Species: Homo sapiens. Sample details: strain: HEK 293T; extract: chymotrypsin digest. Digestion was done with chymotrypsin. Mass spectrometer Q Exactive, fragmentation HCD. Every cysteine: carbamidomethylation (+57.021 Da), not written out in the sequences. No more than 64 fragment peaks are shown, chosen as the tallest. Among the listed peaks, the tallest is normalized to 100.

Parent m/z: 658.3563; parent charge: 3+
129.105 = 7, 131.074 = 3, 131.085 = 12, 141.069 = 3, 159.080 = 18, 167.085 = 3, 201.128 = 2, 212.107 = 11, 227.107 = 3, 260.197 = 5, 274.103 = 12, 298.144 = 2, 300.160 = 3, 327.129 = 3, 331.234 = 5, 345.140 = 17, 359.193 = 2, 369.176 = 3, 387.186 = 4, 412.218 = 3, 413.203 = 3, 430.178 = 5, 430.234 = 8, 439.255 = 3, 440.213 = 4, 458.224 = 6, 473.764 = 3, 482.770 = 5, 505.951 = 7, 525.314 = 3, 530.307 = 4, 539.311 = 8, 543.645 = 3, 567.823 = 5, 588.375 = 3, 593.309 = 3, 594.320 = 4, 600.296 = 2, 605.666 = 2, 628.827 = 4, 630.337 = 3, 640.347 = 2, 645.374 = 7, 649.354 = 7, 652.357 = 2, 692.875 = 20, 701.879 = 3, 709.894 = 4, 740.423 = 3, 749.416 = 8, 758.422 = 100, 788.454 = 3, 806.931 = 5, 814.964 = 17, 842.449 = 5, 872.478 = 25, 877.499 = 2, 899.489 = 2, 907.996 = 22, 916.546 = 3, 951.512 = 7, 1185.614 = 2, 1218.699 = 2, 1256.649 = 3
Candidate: ASADLPEASSKKAEKEAKL
Match confidence: 99%
Other possibilities: -
Mods: none; Chemical formula: C84H145N23O31; Monoisotopic mass: 1972.0477 Da; Precursor mass error: -0.3 ppm; Share of listed intensity explained: 61%; Bonds covered: 14 of 18; From protein: Protein PRRC2B (PRRC2B, Q5JSZ5); Position in protein: 1499-1517; Organism: Homo sapiens; Measured neutral mass: 1972.047 Da; Order taken from the database: S9-K11, K15-E16, K18-L19
Peak labels:
129.105 = 7 <n/a>, 131.074 = 3 <n/a>, 131.085 = 12 <n/a>, 141.069 = 3 <n/a>, 159.080 = 18 <n/a>, 167.085 = 3 <n/a>, 201.128 = 2 <n/a>, 212.107 = 11 <n/a>, 227.107 = 3 <n/a>, 260.197 = 5 <y2>, 274.103 = 12 <internal-SAD>, 298.144 = 2 <n/a>, 300.160 = 3 <n/a>, 327.129 = 3 <b4-H2O>, 331.234 = 5 <y3>, 345.140 = 17 <b4>, 359.193 = 2 <n/a>, 369.176 = 3 <internal-EKE-H2O>, 387.186 = 4 <internal-EKE>, 412.218 = 3 <n/a>, 413.203 = 3 <n/a>, 430.178 = 5 <n/a>, 430.234 = 8 <n/a>, 439.255 = 3 <n/a>, 440.213 = 4 <b5-H2O>, 458.224 = 6 <b5>, 473.764 = 3 <n/a>, 482.770 = 5 <n/a>, 505.951 = 7 <n/a>, 525.314 = 3 <n/a>, 530.307 = 4 <n/a>, 539.311 = 8 <n/a>, 543.645 = 3 <n/a>, 567.823 = 5 <n/a>, 588.375 = 3 <y5>, 593.309 = 3 <b12²⁺>, 594.320 = 4 <n/a>, 600.296 = 2 <internal-PEASSK>, 605.666 = 2 <y17³⁺>, 628.827 = 4 <b13²⁺>, 630.337 = 3 <n/a>, 640.347 = 2 <n/a>, 645.374 = 7 <y12²⁺>, 649.354 = 7 <n/a>, 652.357 = 2 <prec-H2O³⁺>, 692.875 = 20 <n/a>, 701.879 = 3 <n/a>, 709.894 = 4 <y13²⁺>, 740.423 = 3 <n/a>, 749.416 = 8 <y14-H2O²⁺>, 758.422 = 100 <y14²⁺>, 788.454 = 3 <y7>, 806.931 = 5 <n/a>, 814.964 = 17 <y15²⁺>, 842.449 = 5 <n/a>, 872.478 = 25 <y16²⁺>, 877.499 = 2 <n/a>, 899.489 = 2 <y17-NH3²⁺>, 907.996 = 22 <y17²⁺>, 916.546 = 3 <y8>, 951.512 = 7 <y18²⁺>, 1185.614 = 2 <b12>, 1218.699 = 2 <y11>, 1256.649 = 3 <b13>